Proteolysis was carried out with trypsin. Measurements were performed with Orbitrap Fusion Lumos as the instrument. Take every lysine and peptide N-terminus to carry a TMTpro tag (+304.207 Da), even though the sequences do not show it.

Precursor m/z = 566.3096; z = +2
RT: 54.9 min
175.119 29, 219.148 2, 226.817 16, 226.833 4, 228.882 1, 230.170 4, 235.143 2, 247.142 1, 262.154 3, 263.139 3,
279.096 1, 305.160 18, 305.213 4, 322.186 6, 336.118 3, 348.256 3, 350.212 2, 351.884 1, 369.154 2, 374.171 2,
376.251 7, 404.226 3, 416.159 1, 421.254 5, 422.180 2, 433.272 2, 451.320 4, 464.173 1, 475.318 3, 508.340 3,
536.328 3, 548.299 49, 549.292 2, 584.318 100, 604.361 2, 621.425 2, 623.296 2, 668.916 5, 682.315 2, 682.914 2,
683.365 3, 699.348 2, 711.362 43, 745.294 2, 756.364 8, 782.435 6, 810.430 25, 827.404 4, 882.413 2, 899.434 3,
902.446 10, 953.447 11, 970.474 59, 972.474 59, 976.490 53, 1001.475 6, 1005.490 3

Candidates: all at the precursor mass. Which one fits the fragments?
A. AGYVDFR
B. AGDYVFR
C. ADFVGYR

AGDYVFR, labeled B. Compare the matched b and y ions: 7 for A, 11 for B and 3 for C.

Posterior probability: 99%
Annotation:
y1 175.119
int VF-28 219.148
int YV-28 235.143
int VF 247.142
int YV 263.139
int DY 279.096
y2-17 305.160
tag ion 305.213
y2 322.186
int GDY 336.118
a1 348.256
b1 376.251
y3-17 404.226
y3 421.254
b2 433.272
b3 548.299
y4 584.318
y5-17 682.315
a4 683.365
y5 699.348
b4 711.362
y6 756.364
a5 782.435
b5 810.430